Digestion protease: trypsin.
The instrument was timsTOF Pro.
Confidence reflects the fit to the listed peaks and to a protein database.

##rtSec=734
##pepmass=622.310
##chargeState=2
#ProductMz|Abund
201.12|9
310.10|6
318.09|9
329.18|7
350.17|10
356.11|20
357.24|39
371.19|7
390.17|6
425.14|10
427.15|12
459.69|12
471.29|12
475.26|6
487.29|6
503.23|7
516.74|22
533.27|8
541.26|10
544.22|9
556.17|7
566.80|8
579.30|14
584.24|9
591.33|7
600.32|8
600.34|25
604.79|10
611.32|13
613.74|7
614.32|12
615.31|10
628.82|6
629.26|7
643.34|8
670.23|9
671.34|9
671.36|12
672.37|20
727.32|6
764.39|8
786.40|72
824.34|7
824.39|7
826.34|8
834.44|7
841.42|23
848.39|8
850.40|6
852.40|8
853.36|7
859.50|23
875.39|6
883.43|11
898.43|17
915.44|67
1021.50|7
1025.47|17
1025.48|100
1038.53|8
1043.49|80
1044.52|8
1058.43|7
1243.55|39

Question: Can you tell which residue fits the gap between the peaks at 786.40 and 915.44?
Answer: Spacing 129.04 -> glutamate (E), residue mass 129.04.

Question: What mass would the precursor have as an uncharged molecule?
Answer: From (m/z − 1.00728) × 2 we get 1242.605 Da.

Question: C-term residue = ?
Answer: The residue is lysine (K).

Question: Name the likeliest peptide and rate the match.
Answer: SLQEDAENPLK [near certain, 99%]

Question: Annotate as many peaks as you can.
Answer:
b_3	329.18
y_3	357.24
int LQE	371.19
y_4	471.29
y_5	600.34
y_6	671.36
y_7	786.40
y_8-NH3	898.43
y_8	915.44
y_9-H2O	1025.48
y_9	1043.49

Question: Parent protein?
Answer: Protein MON2 (MON2, P48563), residues 1387 to 1397.

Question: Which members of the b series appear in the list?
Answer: b3.

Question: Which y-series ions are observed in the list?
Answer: y3, y4, y5, y6, y7, y8 and y9.